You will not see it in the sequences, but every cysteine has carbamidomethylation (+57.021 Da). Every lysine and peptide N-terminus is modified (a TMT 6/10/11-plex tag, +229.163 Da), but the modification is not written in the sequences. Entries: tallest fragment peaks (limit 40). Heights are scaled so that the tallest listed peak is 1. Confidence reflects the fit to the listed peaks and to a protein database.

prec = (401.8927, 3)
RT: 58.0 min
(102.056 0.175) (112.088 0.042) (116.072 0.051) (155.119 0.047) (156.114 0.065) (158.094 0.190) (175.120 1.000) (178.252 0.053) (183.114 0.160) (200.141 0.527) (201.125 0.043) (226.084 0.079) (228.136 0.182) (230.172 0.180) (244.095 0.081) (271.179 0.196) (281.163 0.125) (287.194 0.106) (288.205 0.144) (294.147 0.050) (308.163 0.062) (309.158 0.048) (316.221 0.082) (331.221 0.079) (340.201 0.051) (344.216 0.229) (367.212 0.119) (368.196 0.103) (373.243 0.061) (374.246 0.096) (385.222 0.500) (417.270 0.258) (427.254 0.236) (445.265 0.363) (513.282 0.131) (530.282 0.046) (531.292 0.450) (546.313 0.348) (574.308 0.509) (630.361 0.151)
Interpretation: GGTEVENLR (0.99)
Precursor mass error: +8.7 ppm; Protein's organism: Desulfitobacterium hafniense; Measured neutral mass: 1202.656 Da; Residues whose order the peaks leave open: E6-N7
Peak identities:
ion	m/z
y1+	175.120
int. NL-CO	200.141
b4+	574.308
y3-NH3+	385.222
y4+	531.292
b3+	445.265
a4+	546.313
a3+	417.270
b3-H2O+	427.254
b2+	344.216
y2-NH3+	271.179
y1-NH3+	158.094
int. NL	228.136
whole tag	230.172
imm E	102.056
y5+	630.361
y2+	288.205
y4-H2O+	513.282
b1+	287.194
a2+	316.221
int. EN	244.095
int. EN-H2O	226.084
imm R-NH3	112.088

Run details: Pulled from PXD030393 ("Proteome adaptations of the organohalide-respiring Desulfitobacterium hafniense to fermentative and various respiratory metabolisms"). The sample originates from Desulfitobacterium hafniense DCB-2. Recorded for this sample: strain: DCB-2; material: cells; extract: OFF-Gel peptide fraction; fraction: 02. Proteolysis: trypsin. Which instrument and fragmentation? Orbitrap Fusion Lumos and HCD.